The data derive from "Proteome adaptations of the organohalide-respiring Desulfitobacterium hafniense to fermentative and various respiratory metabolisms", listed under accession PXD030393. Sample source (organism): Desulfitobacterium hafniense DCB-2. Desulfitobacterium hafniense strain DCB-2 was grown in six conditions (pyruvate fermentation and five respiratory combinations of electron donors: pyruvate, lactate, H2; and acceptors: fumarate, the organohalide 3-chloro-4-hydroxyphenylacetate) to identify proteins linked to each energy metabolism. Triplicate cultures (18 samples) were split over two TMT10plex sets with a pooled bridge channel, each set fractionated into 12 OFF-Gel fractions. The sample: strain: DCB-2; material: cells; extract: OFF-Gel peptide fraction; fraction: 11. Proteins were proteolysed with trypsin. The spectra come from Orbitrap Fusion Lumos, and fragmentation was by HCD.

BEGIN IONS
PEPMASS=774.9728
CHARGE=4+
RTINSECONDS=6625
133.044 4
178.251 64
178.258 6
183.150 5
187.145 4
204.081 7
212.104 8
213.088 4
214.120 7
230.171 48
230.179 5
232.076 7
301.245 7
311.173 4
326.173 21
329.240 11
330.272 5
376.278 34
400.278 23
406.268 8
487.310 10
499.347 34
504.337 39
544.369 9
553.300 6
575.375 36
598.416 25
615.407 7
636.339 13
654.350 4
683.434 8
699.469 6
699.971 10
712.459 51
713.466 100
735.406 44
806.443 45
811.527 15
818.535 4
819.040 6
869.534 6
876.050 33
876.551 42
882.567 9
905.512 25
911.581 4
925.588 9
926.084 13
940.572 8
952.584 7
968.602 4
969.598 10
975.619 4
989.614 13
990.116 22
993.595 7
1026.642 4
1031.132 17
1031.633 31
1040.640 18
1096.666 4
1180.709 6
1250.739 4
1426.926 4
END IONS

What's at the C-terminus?
K (lysine).

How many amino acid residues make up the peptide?
The peptide has 23 residues.

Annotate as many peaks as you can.
y1 +K[TMT6plex] at 376.278; y2 +Q at 504.337; y3 +A at 575.375; y4 +C[Carbamidomethyl] at 735.406; y5 +A at 806.443; y6 +V at 905.512; b1 +[TMT6plex]-V at 329.240; b2 +A at 400.278; b3 +V at 499.347; b4 +V at 598.416; b5 +N at 712.459; b6 +V at 811.527; b7 +A at 882.567; b8 +S at 969.598; b10(2+) +VK[TMT6plex] at 713.466; b12(2+) +PL at 818.535; b13(2+) +D at 876.050; b14(2+) +V at 925.588; b15(2+) +Q at 989.614; y2-NH3 at 487.310; b16-H2O(2+) at 1031.132; b16-NH3(2+) at 1031.633; a1 at 301.245; int. AC[Carbamidomethyl]-CO at 204.081; int. VN at 214.120; int. AC[Carbamidomethyl] at 232.076; int. PLD at 326.173; int. SVK[TMT6plex] at 544.369; int. PLDVQ at 553.300; int. ASVK[TMT6plex] at 615.407; int. PLDVQT at 654.350; int. K[TMT6plex]PLD at 683.434; immonium C(cam) at 133.044; cleaved tag at 230.171; b12(2+) 13C at 819.040; b13(2+) 13C at 876.551; b14(2+) 13C at 926.084; b15(2+) 13C at 990.116

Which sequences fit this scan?
[TMT6plex]-VAVVNVASVK[TMT6plex]PLDVQTIVAC[Carbamidomethyl]AQK[TMT6plex]
Posterior probability: 99%

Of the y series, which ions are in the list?
y1, y2, y3, y4, y5 and y6.